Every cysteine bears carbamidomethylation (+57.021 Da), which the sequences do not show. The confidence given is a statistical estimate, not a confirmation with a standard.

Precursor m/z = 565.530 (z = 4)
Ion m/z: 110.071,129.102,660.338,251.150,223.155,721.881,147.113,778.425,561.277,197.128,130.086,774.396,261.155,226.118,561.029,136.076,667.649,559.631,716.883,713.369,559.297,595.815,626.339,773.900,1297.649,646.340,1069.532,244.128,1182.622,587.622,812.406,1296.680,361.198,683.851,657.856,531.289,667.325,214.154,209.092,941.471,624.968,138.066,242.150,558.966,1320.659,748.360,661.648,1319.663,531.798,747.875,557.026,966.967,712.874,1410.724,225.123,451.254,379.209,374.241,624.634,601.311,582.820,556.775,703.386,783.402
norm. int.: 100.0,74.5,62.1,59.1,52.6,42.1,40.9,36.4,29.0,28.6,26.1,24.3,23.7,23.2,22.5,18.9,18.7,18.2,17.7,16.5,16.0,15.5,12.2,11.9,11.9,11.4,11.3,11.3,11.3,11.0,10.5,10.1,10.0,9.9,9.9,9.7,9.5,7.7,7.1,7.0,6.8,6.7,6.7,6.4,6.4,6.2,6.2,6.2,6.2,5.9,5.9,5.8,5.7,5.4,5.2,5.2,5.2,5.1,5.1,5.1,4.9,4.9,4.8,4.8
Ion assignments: 110.071 is immonium H, 129.102 is y1-H2O, 130.086 is y1-NH3, 136.076 is immonium Y, 147.113 is y1, 214.154 is a2, 225.123 is b2-NH3, 242.150 is b2, 561.029 is precursor-H2O^4, 561.277 is precursor-NH3^4, 582.820 is y10^2, 587.622 is y15^3, 626.339 is y11^2, 683.851 is y12^2, 747.875 is y13^2, 812.406 is y14^2, 966.967 is b17-NH3^2
Best hit: QIQEHEQDSALREQLSGYK - 90%
Mods: none; Intensity explained: 36%; Cleavages seen: 8 of 18; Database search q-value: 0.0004; Neutral mass: 2258.091 Da; Order not shown by the fragments: Q1-I2, Q3-E4, A10-Y18

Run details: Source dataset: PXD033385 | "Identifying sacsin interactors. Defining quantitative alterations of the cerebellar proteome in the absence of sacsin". The study covers Homo sapiens and Mus musculus. The sample: strain: C57BL/6; material: cerebellum; genotype: Sacs knockout; extract: whole tissue lysate (8 M urea); method: Orbitrap Exploris 480. The proteins underwent trypsin digestion. MS/MS fragmentation: HCD.